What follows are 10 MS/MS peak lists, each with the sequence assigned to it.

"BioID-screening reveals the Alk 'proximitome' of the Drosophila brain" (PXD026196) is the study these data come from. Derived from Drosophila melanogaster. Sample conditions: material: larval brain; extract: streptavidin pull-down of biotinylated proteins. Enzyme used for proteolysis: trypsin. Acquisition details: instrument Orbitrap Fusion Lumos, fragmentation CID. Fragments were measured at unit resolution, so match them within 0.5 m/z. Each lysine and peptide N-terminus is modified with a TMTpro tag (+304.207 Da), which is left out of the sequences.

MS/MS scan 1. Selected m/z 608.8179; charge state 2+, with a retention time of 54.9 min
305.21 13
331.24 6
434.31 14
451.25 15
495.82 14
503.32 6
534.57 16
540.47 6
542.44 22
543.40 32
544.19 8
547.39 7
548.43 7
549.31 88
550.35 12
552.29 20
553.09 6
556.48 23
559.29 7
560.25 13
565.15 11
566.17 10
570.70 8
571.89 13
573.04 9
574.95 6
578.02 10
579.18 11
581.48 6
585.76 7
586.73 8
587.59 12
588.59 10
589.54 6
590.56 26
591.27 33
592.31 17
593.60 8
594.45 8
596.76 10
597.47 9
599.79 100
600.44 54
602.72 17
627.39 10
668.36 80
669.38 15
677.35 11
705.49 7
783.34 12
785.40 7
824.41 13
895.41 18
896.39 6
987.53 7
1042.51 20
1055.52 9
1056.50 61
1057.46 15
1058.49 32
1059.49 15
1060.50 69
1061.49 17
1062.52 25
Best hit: EDGAFAFR (prob. 98%)
Error: +0.3 ppm | Bonds covered: 6 of 7
Assignments:
305.21 13 y2-NH3
331.24 6 ?
434.31 14 b1
451.25 15 ?
495.82 14 ?
503.32 6 ?
534.57 16 ?
540.47 6 ?
542.44 22 ?
543.40 32 ?
544.19 8 ?
547.39 7 ?
548.43 7 ?
549.31 88 b2
550.35 12 b2 isotope
552.29 20 ?
553.09 6 ?
556.48 23 ?
559.29 7 ?
560.25 13 ?
565.15 11 ?
566.17 10 ?
570.70 8 ?
571.89 13 ?
573.04 9 ?
574.95 6 ?
578.02 10 ?
579.18 11 ?
581.48 6 ?
585.76 7 ?
586.73 8 ?
587.59 12 ?
588.59 10 ?
589.54 6 ?
590.56 26 ?
591.27 33 ?
592.31 17 ?
593.60 8 ?
594.45 8 ?
596.76 10 ?
597.47 9 ?
599.79 100 prec-H2O++
600.44 54 ?
602.72 17 ?
627.39 10 ?
668.36 80 y6
669.38 15 y6 isotope
677.35 11 b4
705.49 7 ?
783.34 12 y7
785.40 7 ?
824.41 13 b5
895.41 18 b6
896.39 6 b6 isotope
987.53 7 ?
1042.51 20 b7
1055.52 9 ?
1056.50 61 ?
1057.46 15 ?
1058.49 32 ?
1059.49 15 ?
1060.50 69 ?
1061.49 17 ?
1062.52 25 ?

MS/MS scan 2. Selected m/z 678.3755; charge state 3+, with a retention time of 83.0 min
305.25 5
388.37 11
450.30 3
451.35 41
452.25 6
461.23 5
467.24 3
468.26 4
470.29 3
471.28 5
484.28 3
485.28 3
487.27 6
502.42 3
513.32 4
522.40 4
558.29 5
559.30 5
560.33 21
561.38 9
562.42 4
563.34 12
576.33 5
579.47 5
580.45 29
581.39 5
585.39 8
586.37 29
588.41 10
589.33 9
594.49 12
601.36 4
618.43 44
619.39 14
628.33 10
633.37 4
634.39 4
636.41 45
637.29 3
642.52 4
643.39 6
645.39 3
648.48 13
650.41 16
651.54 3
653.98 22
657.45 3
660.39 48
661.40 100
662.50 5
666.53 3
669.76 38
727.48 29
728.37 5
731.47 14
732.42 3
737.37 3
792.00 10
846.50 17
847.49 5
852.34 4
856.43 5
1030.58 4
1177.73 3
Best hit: ELAIDPSFEFEK (prob. 99%)
Error: +1.6 ppm | Bonds covered: 8 of 11
Assignments:
305.25 5 ?
388.37 11 ?
450.30 3 ?
451.35 41 y1
452.25 6 y1 isotope
461.23 5 ?
467.24 3 ?
468.26 4 ?
470.29 3 ?
471.28 5 ?
484.28 3 ?
485.28 3 ?
487.27 6 ?
502.42 3 y5++
513.32 4 ?
522.40 4 ?
558.29 5 ?
559.30 5 ?
560.33 21 ?
561.38 9 ?
562.42 4 ?
563.34 12 y2-NH3
576.33 5 ?
579.47 5 ?
580.45 29 y2
581.39 5 y2 isotope
585.39 8 ?
586.37 29 ?
588.41 10 ?
589.33 9 ?
594.49 12 y7++
601.36 4 ?
618.43 44 b3
619.39 14 b3 isotope
628.33 10 ?
633.37 4 ?
634.39 4 ?
636.41 45 ?
637.29 3 ?
642.52 4 ?
643.39 6 ?
645.39 3 ?
648.48 13 ?
650.41 16 ?
651.54 3 ?
653.98 22 b9++
657.45 3 ?
660.39 48 ?
661.40 100 ?
662.50 5 ?
666.53 3 ?
669.76 38 ?
727.48 29 y3
728.37 5 y3 isotope
731.47 14 b4
732.42 3 b4 isotope
737.37 3 ?
792.00 10 ?
846.50 17 b5
847.49 5 b5 isotope
852.34 4 ?
856.43 5 y4
1030.58 4 b7
1177.73 3 b8

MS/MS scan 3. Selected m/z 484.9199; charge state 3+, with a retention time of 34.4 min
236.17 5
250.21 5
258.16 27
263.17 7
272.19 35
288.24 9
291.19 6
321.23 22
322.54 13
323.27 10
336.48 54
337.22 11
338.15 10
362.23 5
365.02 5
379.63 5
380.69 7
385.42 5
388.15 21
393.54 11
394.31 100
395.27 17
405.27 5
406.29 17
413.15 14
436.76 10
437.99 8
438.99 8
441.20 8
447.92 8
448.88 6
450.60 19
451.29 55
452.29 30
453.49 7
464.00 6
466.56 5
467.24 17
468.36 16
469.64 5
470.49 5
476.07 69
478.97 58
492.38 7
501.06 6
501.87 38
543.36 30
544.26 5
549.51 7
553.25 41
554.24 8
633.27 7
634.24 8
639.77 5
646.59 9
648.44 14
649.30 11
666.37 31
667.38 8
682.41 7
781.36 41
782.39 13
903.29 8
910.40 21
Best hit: THEDLTNYR (prob. 99%)
Error: +3.4 ppm | Bonds covered: 7 of 8
Assignments:
236.17 5 ?
250.21 5 ?
258.16 27 ?
263.17 7 ?
272.19 35 b2++
288.24 9 ?
291.19 6 ?
321.23 22 y2-NH3
322.54 13 ?
323.27 10 ?
336.48 54 ?
337.22 11 ?
338.15 10 y2
362.23 5 ?
365.02 5 ?
379.63 5 ?
380.69 7 ?
385.42 5 ?
388.15 21 ?
393.54 11 ?
394.31 100 b4++
395.27 17 ?
405.27 5 ?
406.29 17 b1
413.15 14 ?
436.76 10 ?
437.99 8 ?
438.99 8 ?
441.20 8 ?
447.92 8 ?
448.88 6 ?
450.60 19 b5++
451.29 55 ?
452.29 30 ?
453.49 7 ?
464.00 6 ?
466.56 5 ?
467.24 17 ?
468.36 16 ?
469.64 5 ?
470.49 5 ?
476.07 69 ?
478.97 58 prec-H2O+++
492.38 7 ?
501.06 6 ?
501.87 38 ?
543.36 30 b2
544.26 5 b2 isotope
549.51 7 ?
553.25 41 y4
554.24 8 y4 isotope
633.27 7 ?
634.24 8 ?
639.77 5 b8++
646.59 9 ?
648.44 14 ?
649.30 11 ?
666.37 31 y5
667.38 8 y5 isotope
682.41 7 ?
781.36 41 y6
782.39 13 y6 isotope
903.29 8 ?
910.40 21 y7

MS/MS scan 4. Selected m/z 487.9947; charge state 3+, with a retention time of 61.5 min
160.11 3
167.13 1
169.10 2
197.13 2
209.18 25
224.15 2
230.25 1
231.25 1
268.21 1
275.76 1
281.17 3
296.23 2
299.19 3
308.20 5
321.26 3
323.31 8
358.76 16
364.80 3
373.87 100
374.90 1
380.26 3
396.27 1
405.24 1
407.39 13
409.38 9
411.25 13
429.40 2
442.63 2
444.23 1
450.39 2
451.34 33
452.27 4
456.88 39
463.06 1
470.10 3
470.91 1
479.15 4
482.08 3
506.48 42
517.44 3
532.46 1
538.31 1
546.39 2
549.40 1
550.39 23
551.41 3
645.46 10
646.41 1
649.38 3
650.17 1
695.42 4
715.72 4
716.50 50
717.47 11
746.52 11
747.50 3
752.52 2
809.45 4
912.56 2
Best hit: AVAVAPVVK (prob. 99%)
Error: +3.2 ppm | Bonds covered: 5 of 8
Assignments:
160.11 3 ?
167.13 1 ?
169.10 2 ?
197.13 2 ?
209.18 25 ?
224.15 2 ?
230.25 1 ?
231.25 1 ?
268.21 1 ?
275.76 1 ?
281.17 3 ?
296.23 2 ?
299.19 3 ?
308.20 5 ?
321.26 3 ?
323.31 8 b4++
358.76 16 b5++
364.80 3 ?
373.87 100 y4++
374.90 1 ?
380.26 3 ?
396.27 1 ?
405.24 1 ?
407.39 13 b6++
409.38 9 y5++
411.25 13 ?
429.40 2 ?
442.63 2 ?
444.23 1 ?
450.39 2 ?
451.34 33 y1
452.27 4 y1 isotope
456.88 39 b7++
463.06 1 ?
470.10 3 ?
470.91 1 ?
479.15 4 ?
482.08 3 ?
506.48 42 b8++
517.44 3 ?
532.46 1 ?
538.31 1 ?
546.39 2 ?
549.40 1 ?
550.39 23 y2
551.41 3 y2 isotope
645.46 10 b4
646.41 1 b4 isotope
649.38 3 y3
650.17 1 ?
695.42 4 ?
715.72 4 ?
716.50 50 b5
717.47 11 b5 isotope
746.52 11 y4
747.50 3 y4 isotope
752.52 2 ?
809.45 4 ?
912.56 2 b7

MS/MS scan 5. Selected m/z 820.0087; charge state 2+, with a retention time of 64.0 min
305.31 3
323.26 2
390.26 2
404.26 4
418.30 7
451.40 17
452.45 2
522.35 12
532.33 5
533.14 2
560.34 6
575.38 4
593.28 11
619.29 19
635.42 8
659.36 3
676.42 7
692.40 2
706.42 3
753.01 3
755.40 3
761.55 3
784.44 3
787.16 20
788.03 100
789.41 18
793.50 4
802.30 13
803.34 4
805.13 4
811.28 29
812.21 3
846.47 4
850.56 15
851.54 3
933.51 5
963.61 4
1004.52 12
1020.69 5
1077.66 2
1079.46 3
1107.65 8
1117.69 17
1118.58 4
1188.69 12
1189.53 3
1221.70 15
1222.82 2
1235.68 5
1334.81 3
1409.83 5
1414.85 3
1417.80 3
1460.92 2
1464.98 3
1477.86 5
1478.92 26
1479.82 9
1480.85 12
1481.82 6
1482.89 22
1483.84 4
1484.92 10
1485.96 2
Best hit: LNSGIGSAIAK (prob. 99%)
Error: +4.1 ppm | Bonds covered: 10 of 10
Assignments:
305.31 3 ?
323.26 2 ?
390.26 2 a1
404.26 4 ?
418.30 7 b1
451.40 17 y1
452.45 2 y1 isotope
522.35 12 y2
532.33 5 b2
533.14 2 ?
560.34 6 ?
575.38 4 ?
593.28 11 ?
619.29 19 b3
635.42 8 y3
659.36 3 b4-NH3
676.42 7 b4
692.40 2 ?
706.42 3 y4
753.01 3 ?
755.40 3 ?
761.55 3 a5
784.44 3 ?
787.16 20 ?
788.03 100 ?
789.41 18 b5
793.50 4 y5
802.30 13 ?
803.34 4 ?
805.13 4 ?
811.28 29 prec-H2O++
812.21 3 ?
846.47 4 b6
850.56 15 y6
851.54 3 y6 isotope
933.51 5 b7
963.61 4 y7
1004.52 12 b8
1020.69 5 y8
1077.66 2 ?
1079.46 3 ?
1107.65 8 y9
1117.69 17 b9
1118.58 4 b9 isotope
1188.69 12 b10
1189.53 3 b10 isotope
1221.70 15 y10
1222.82 2 y10 isotope
1235.68 5 ?
1334.81 3 ?
1409.83 5 ?
1414.85 3 ?
1417.80 3 ?
1460.92 2 ?
1464.98 3 ?
1477.86 5 ?
1478.92 26 ?
1479.82 9 ?
1480.85 12 ?
1481.82 6 ?
1482.89 22 ?
1483.84 4 ?
1484.92 10 ?
1485.96 2 ?

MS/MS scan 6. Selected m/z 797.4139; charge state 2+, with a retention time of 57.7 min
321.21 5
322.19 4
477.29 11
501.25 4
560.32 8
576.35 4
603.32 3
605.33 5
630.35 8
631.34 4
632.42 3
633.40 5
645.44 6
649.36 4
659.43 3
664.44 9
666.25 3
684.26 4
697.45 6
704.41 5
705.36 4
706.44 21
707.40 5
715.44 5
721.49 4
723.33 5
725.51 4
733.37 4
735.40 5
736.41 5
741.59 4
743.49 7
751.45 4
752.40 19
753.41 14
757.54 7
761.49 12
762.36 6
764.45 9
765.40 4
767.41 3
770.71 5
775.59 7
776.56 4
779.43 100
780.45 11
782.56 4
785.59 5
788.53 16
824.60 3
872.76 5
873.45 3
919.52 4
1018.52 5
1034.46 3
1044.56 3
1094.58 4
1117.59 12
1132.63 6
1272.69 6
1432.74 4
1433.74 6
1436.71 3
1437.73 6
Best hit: GDVGPGAGEVEFR (prob. 90%)
Error: +0.8 ppm | Bonds covered: 5 of 12
Assignments:
321.21 5 ?
322.19 4 ?
477.29 11 b2
501.25 4 ?
560.32 8 ?
576.35 4 b3
603.32 3 ?
605.33 5 a4
630.35 8 ?
631.34 4 ?
632.42 3 ?
633.40 5 b4
645.44 6 ?
649.36 4 ?
659.43 3 ?
664.44 9 ?
666.25 3 ?
684.26 4 ?
697.45 6 ?
704.41 5 ?
705.36 4 ?
706.44 21 ?
707.40 5 ?
715.44 5 ?
721.49 4 ?
723.33 5 ?
725.51 4 ?
733.37 4 ?
735.40 5 ?
736.41 5 ?
741.59 4 ?
743.49 7 ?
751.45 4 ?
752.40 19 ?
753.41 14 ?
757.54 7 ?
761.49 12 ?
762.36 6 ?
764.45 9 ?
765.40 4 ?
767.41 3 ?
770.71 5 ?
775.59 7 ?
776.56 4 ?
779.43 100 ?
780.45 11 ?
782.56 4 ?
785.59 5 ?
788.53 16 prec-H2O++
824.60 3 ?
872.76 5 ?
873.45 3 ?
919.52 4 ?
1018.52 5 y10
1034.46 3 ?
1044.56 3 b9
1094.58 4 ?
1117.59 12 y11
1132.63 6 ?
1272.69 6 b11
1432.74 4 ?
1433.74 6 ?
1436.71 3 ?
1437.73 6 ?

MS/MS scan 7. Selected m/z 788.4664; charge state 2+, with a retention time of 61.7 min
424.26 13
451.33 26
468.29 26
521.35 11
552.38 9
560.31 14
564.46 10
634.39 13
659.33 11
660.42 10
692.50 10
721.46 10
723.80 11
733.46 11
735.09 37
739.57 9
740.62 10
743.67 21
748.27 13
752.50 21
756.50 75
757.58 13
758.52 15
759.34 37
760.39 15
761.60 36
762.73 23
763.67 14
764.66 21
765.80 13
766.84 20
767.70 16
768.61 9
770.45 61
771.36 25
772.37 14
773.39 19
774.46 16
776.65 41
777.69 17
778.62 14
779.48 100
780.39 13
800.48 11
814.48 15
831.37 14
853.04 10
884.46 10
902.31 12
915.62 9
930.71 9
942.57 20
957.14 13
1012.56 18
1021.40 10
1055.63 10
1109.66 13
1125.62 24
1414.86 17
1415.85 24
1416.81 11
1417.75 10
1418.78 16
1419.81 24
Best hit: SEISYQIK (prob. 95%)
Error: +1.1 ppm | Bonds covered: 6 of 7
Assignments:
424.26 13 ?
451.33 26 y1
468.29 26 ?
521.35 11 b2
552.38 9 ?
560.31 14 ?
564.46 10 y2
634.39 13 b3
659.33 11 ?
660.42 10 ?
692.50 10 y3
721.46 10 b4
723.80 11 ?
733.46 11 ?
735.09 37 ?
739.57 9 ?
740.62 10 ?
743.67 21 ?
748.27 13 ?
752.50 21 ?
756.50 75 ?
757.58 13 ?
758.52 15 ?
759.34 37 ?
760.39 15 ?
761.60 36 ?
762.73 23 ?
763.67 14 ?
764.66 21 ?
765.80 13 ?
766.84 20 ?
767.70 16 ?
768.61 9 ?
770.45 61 ?
771.36 25 ?
772.37 14 ?
773.39 19 ?
774.46 16 ?
776.65 41 ?
777.69 17 ?
778.62 14 ?
779.48 100 prec-H2O++
780.39 13 ?
800.48 11 ?
814.48 15 ?
831.37 14 ?
853.04 10 ?
884.46 10 b5
902.31 12 ?
915.62 9 ?
930.71 9 ?
942.57 20 y5
957.14 13 ?
1012.56 18 b6
1021.40 10 ?
1055.63 10 y6
1109.66 13 ?
1125.62 24 b7
1414.86 17 ?
1415.85 24 ?
1416.81 11 ?
1417.75 10 ?
1418.78 16 ?
1419.81 24 ?

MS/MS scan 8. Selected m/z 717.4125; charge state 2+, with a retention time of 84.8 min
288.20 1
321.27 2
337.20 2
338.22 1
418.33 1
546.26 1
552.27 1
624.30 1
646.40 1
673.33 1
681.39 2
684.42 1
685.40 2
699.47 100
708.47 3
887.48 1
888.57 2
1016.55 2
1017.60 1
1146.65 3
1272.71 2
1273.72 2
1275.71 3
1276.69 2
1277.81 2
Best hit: IVELEEELR (prob. 90%)
Error: +0.5 ppm | Bonds covered: 4 of 8
Assignments:
288.20 1 y2
321.27 2 ?
337.20 2 ?
338.22 1 ?
418.33 1 b1
546.26 1 ?
552.27 1 ?
624.30 1 ?
646.40 1 b3
673.33 1 ?
681.39 2 ?
684.42 1 ?
685.40 2 ?
699.47 100 ?
708.47 3 prec-H2O++
887.48 1 ?
888.57 2 b5
1016.55 2 ?
1017.60 1 ?
1146.65 3 b7
1272.71 2 ?
1273.72 2 ?
1275.71 3 ?
1276.69 2 ?
1277.81 2 ?

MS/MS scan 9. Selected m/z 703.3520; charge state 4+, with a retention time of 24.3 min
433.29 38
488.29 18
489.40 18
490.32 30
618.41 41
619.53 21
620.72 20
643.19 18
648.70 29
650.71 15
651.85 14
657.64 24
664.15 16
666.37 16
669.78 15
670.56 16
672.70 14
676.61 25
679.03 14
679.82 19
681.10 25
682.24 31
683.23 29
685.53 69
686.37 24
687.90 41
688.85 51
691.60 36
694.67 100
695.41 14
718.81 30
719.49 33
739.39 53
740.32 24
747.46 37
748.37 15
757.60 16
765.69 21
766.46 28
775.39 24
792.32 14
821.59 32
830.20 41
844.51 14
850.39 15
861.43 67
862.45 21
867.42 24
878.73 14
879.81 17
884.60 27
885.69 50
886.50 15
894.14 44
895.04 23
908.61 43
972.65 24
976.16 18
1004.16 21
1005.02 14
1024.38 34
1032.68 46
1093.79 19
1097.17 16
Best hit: QGQEGGYQQRPPGQQQGGHQQGR (prob. 99%)
Error: +4.0 ppm | Bonds covered: 15 of 22
Assignments:
433.29 38 b1
488.29 18 y4
489.40 18 ?
490.32 30 b2
618.41 41 b3
619.53 21 b3 isotope
620.72 20 ?
643.19 18 ?
648.70 29 ?
650.71 15 ?
651.85 14 ?
657.64 24 ?
664.15 16 ?
666.37 16 ?
669.78 15 ?
670.56 16 ?
672.70 14 ?
676.61 25 ?
679.03 14 ?
679.82 19 ?
681.10 25 ?
682.24 31 y6
683.23 29 ?
685.53 69 ?
686.37 24 ?
687.90 41 y13++
688.85 51 y19+++
691.60 36 ?
694.67 100 ?
695.41 14 ?
718.81 30 ?
719.49 33 ?
739.39 53 y7
740.32 24 y7 isotope
747.46 37 b4
748.37 15 b4 isotope
757.60 16 ?
765.69 21 ?
766.46 28 ?
775.39 24 ?
792.32 14 ?
821.59 32 ?
830.20 41 y15++
844.51 14 b13++ or b6-NH3
850.39 15 y8-NH3
861.43 67 b6
862.45 21 b6 isotope
867.42 24 y8
878.73 14 ?
879.81 17 ?
884.60 27 ?
885.69 50 ?
886.50 15 ?
894.14 44 y16++
895.04 23 ?
908.61 43 b14++
972.65 24 b15++
976.16 18 ?
1004.16 21 y18++
1005.02 14 ?
1024.38 34 b7
1032.68 46 y19++
1093.79 19 b18++
1097.17 16 y20++

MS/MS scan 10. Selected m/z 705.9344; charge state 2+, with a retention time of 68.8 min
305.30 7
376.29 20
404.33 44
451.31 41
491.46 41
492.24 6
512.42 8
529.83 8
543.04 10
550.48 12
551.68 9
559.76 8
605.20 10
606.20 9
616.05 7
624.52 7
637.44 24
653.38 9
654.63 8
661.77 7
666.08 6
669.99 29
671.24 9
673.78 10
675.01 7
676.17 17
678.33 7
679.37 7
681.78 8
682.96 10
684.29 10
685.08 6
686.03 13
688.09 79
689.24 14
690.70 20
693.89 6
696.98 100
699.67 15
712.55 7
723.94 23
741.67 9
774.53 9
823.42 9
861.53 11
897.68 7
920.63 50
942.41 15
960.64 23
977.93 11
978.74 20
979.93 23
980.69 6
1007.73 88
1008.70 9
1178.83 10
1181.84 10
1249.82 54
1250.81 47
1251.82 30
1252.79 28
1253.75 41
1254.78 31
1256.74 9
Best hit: VSPWSVK (prob. 98%)
Error: +1.0 ppm | Bonds covered: 6 of 6
Assignments:
305.30 7 ?
376.29 20 a1
404.33 44 b1
451.31 41 y1
491.46 41 b2
492.24 6 ?
512.42 8 ?
529.83 8 ?
543.04 10 ?
550.48 12 y2
551.68 9 ?
559.76 8 ?
605.20 10 ?
606.20 9 ?
616.05 7 ?
624.52 7 ?
637.44 24 y3
653.38 9 ?
654.63 8 ?
661.77 7 ?
666.08 6 ?
669.99 29 ?
671.24 9 ?
673.78 10 ?
675.01 7 ?
676.17 17 ?
678.33 7 ?
679.37 7 ?
681.78 8 ?
682.96 10 ?
684.29 10 ?
685.08 6 ?
686.03 13 ?
688.09 79 ?
689.24 14 ?
690.70 20 ?
693.89 6 ?
696.98 100 prec-H2O++
699.67 15 ?
712.55 7 ?
723.94 23 ?
741.67 9 ?
774.53 9 b4
823.42 9 y4
861.53 11 b5
897.68 7 ?
920.63 50 y5
942.41 15 ?
960.64 23 b6
977.93 11 ?
978.74 20 ?
979.93 23 ?
980.69 6 ?
1007.73 88 y6
1008.70 9 y6 isotope
1178.83 10 ?
1181.84 10 ?
1249.82 54 ?
1250.81 47 ?
1251.82 30 ?
1252.79 28 ?
1253.75 41 ?
1254.78 31 ?
1256.74 9 ?